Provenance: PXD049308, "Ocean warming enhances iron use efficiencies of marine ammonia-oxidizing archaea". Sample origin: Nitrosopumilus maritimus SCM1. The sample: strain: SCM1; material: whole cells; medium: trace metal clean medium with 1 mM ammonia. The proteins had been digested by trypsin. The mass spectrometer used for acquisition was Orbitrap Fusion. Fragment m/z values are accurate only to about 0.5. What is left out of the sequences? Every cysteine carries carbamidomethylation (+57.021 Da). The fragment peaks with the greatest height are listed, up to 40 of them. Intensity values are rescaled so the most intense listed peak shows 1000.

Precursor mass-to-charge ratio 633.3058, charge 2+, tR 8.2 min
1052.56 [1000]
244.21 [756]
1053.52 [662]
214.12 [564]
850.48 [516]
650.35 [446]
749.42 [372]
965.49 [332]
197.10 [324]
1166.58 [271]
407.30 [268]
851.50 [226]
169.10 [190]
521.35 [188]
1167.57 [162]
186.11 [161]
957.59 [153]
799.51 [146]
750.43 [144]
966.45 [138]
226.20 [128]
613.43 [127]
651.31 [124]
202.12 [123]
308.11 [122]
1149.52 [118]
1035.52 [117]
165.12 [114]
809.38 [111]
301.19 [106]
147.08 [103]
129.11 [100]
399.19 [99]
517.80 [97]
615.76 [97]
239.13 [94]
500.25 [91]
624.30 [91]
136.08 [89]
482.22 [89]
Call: VNSDTVENYPK (almost certain)
Modifications: none
Elemental formula: C54H84N14O21
Theoretical neutral mass: 1264.5935 Da
Precursor mass error: +2.8 ppm
Share of listed intensity explained: 85%
Bond coverage: 10 of 10
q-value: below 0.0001
Neutral mass: 1264.597 Da
Order not shown by the fragments: none
Interpreted peaks:
1052.56 [1000] y9
244.21 [756] y2
1053.52 [662] y9 13C
214.12 [564] b2
850.48 [516] y7
650.35 [446] y5
749.42 [372] y6
965.49 [332] y8
197.10 [324] b2-NH3
1166.58 [271] y10
407.30 [268] y3
851.50 [226] y7 13C
169.10 [190] unassigned
521.35 [188] y4
1167.57 [162] y10 13C
186.11 [161] a2
957.59 [153] unassigned
799.51 [146] unassigned
750.43 [144] y6 13C
966.45 [138] y8 13C
226.20 [128] y2-H2O
613.43 [127] unassigned
651.31 [124] y5 13C
202.12 [123] unassigned
308.11 [122] unassigned
1149.52 [118] y10-NH3
1035.52 [117] y9-NH3
165.12 [114] unassigned
809.38 [111] unassigned
301.19 [106] b3
147.08 [103] y1
129.11 [100] y1-H2O
399.19 [99] b4-NH3
517.80 [97] y9-H2O++
615.76 [97] unassigned
239.13 [94] unassigned
500.25 [91] b5-NH3
624.30 [91] p-H2O++
136.08 [89] imm Y
482.22 [89] unassigned